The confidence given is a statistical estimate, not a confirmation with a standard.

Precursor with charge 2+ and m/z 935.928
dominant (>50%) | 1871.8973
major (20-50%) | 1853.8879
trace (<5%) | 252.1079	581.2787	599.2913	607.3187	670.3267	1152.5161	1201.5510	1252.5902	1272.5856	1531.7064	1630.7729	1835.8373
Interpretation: NHFTVAQSEAFDSVYR
Certainty: 0.60
Other possibilities: something else (prob. 0.40)
Ions assigned: 252.1079 = b2 | 581.2787 = b5-H2O | 599.2913 = b5 | 670.3267 = b6 | 1201.5510 = y10 | 1272.5856 = y11

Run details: Species: Mus musculus. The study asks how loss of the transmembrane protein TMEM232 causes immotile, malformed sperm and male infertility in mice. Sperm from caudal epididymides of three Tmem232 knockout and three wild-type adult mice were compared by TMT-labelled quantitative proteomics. The sample: material: sperm from caudal epididymis; time: 8 weeks old; multiplexed genotypes: Tmem232 knockout and wild type. Proteolysis was carried out with trypsin. The measurements were made on timsTOF Pro. The software merged each recognised isotope cluster into one peak at charge 1.